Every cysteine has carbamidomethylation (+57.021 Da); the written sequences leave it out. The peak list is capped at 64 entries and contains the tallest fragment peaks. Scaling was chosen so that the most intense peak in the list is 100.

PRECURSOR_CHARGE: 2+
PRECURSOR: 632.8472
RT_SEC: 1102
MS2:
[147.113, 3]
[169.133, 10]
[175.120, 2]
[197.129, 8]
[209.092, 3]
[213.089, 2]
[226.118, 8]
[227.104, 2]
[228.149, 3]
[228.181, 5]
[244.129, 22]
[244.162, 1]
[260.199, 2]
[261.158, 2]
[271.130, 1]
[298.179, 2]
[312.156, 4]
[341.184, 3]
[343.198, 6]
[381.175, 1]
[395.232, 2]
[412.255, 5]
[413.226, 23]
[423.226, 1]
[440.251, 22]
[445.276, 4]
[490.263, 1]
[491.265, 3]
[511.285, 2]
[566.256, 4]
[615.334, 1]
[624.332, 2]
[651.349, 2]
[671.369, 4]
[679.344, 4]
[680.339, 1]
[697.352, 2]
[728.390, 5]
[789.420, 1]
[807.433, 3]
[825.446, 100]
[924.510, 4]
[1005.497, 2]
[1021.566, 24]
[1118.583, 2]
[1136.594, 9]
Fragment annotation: 147.113 [y1], 169.133 [internal-PV-CO], 197.129 [internal-PV], 213.089 [internal-DP], 226.118 [b2-H2O], 227.104 [b2-NH3], 244.129 [b2], 260.199 [y2], 312.156 [internal-DPV], 341.184 [b3], 381.175 [internal-PGPE], 412.255 [a4], 413.226 [y8(2+)], 423.226 [b4-NH3], 440.251 [b4], 445.276 [y4], 511.285 [y10(2+)], 566.256 [internal-PGPEGQ], 624.332 [p-NH3(2+)], 671.369 [y6], 728.390 [y7], 807.433 [y8-H2O], 825.446 [y8], 924.510 [y9], 1005.497 [b10], 1021.566 [y10], 1118.583 [b11], 1136.594 [y11]
Best candidate: KDPVPGPEGQLK
Posterior probability: 99%
Mods: none | Calculated mass: 1263.6823 Da | Mass error: -1.9 ppm | Matched intensity: 87% | Bond coverage: 9 of 11 | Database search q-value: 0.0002 | Species: Equus caballus | Neutral mass: 1263.680 Da

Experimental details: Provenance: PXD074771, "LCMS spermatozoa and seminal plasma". Sample from Equus caballus. Sample details: material: seminal plasma. Protease: trypsin. Note that the data were acquired on Q Exactive HF with HCD fragmentation.